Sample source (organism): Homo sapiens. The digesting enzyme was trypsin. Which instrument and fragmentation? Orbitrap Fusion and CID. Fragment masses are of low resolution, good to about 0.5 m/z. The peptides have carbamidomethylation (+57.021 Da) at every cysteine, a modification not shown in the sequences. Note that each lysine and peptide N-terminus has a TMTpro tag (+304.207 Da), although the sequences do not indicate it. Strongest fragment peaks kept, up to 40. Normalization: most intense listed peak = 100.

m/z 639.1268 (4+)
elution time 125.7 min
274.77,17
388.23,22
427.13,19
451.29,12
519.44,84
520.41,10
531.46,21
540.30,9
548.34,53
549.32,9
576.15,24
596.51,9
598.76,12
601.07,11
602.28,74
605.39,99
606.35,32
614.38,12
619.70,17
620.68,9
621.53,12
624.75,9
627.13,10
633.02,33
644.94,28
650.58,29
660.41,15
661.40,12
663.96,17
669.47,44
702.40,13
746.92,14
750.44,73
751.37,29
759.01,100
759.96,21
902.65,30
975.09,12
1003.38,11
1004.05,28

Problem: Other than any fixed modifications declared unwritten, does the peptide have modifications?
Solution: Modifications to report: none.

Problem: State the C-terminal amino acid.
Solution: K, lysine.

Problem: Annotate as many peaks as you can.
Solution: [(451.29, "y1"), (548.34, "y2"), (274.77, "y2²⁺"), (605.39, "y3"), (519.44, "y4²⁺"), (576.15, "y5²⁺"), (633.02, "y6²⁺"), (746.92, "y8²⁺"), (902.65, "y11²⁺"), (750.44, "b4"), (702.40, "b10²⁺"), (759.01, "b11²⁺"), (975.09, "b12²⁺"), (1004.05, "b13²⁺"), (531.46, "b7²⁺ or y9³⁺"), (602.28, "y11³⁺ or b3-NH3"), (549.32, "y2 M+1"), (606.35, "y3 M+1"), (751.37, "b4 M+1")]

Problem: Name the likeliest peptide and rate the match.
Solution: NISMPDVDLNLKGPK
Assignment confidence: 99%

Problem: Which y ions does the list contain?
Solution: y1, y2, y3, y4, y5, y6, y8 and y11.

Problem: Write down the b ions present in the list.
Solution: b4, b10, b11, b12 and b13.

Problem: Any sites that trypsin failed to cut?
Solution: Yes, 1: after K12.

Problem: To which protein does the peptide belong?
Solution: Neuroblast differentiation-associated protein AHNAK (AHNAK, Q09666), residues 2452 to 2466.